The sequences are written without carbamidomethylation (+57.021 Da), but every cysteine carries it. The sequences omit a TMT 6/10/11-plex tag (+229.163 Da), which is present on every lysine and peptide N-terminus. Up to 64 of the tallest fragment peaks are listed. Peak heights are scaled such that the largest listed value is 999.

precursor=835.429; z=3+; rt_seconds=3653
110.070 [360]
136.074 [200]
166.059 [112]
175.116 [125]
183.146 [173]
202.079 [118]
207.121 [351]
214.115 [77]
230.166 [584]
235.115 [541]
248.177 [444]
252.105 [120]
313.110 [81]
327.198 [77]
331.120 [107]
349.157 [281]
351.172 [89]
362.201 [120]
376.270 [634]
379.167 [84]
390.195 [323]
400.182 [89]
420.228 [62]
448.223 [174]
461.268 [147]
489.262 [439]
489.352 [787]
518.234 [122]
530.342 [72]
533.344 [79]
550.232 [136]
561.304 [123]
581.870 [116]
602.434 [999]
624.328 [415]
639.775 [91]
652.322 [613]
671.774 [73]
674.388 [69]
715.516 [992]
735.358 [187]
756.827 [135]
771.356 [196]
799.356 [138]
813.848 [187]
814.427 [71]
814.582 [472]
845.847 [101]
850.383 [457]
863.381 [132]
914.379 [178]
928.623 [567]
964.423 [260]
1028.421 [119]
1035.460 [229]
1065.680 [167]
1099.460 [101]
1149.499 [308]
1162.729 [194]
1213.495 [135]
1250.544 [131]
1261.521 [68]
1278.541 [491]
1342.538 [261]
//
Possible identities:
* CVYM(+15.99)DNANEPHNVIILK | 99%
PTMs: oxidation on M4
Elemental formula: C104[13C]8H180N26[15N]2O32S2
Theoretical neutral mass: 2503.2969 Da
Bonds covered: 16 of 16
Source protein: Zinc finger ZZ-type and EF-hand domain-containing protein 1 (Zzef1, Q5SSH7)
Protein positions: 2224-2240
Fragment assignments: H immonium (110.07); Y immonium (136.07); PH-28 internal (207.12); NV internal (214.12); whole tag (230.17); PH internal (235.12); HN internal (252.11); NVI internal (327.20); PHN internal (349.16); HNV internal (351.17); a1 (362.20); y1 (376.27); b1 (390.20); PHNV internal (448.22); a2 (461.27); b2 (489.26); y2 (489.35); y7^2+ (533.34); PHNVI internal (561.30); y8^2+ (581.87); y3 (602.43); a3 (624.33); b3 (652.32); PHNVII internal (674.39); y4 (715.52); b4-64 (735.36); a4 (771.36); b4 (799.36); y5 (814.58); b12^2+ (845.85); b5-64 (850.38); b5 (914.38); y6 (928.62); b6-64 (964.42); b6 (1028.42); b7-64 (1035.46); y7 (1065.68); b7 (1099.46); b8-64 (1149.50); y8 (1162.73); b8 (1213.50); b9-64 (1278.54); b9 (1342.54)

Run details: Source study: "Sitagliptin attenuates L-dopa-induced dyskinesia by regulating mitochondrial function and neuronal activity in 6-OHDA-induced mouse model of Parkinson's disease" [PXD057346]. Taxonomy: Mus musculus. Sample conditions: run type: fraction series; material: striatum; mixed conditions: vehicle + L-dopa and sitagliptin + L-dopa; fraction: fraction 01. The proteins were cleaved with trypsin. The instrument was Orbitrap Exploris 240, and the fragmentation method was HCD.